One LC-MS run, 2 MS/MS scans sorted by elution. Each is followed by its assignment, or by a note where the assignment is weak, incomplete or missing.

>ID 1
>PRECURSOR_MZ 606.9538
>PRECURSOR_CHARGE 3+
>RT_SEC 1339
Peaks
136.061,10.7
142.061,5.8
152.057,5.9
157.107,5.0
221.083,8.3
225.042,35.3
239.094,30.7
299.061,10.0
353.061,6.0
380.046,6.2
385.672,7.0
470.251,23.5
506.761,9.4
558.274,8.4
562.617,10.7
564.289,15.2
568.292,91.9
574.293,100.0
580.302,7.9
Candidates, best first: unidentified

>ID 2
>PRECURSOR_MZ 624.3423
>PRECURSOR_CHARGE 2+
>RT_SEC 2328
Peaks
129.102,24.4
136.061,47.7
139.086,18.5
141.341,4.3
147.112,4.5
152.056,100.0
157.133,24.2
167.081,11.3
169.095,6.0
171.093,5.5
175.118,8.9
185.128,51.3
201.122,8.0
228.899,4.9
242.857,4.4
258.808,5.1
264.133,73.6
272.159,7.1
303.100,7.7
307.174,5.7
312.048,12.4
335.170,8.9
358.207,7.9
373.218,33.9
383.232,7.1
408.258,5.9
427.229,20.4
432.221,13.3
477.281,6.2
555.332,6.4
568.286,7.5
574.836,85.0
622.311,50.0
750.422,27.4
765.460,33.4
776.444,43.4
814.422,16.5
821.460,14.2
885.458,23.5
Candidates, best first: no reliable match

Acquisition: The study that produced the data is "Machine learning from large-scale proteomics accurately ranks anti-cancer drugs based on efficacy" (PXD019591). Derived from Homo sapiens. Sample conditions: material: cancer cell line. Peptides were generated by digestion with trypsin. Acquisition was done on Q Exactive Plus.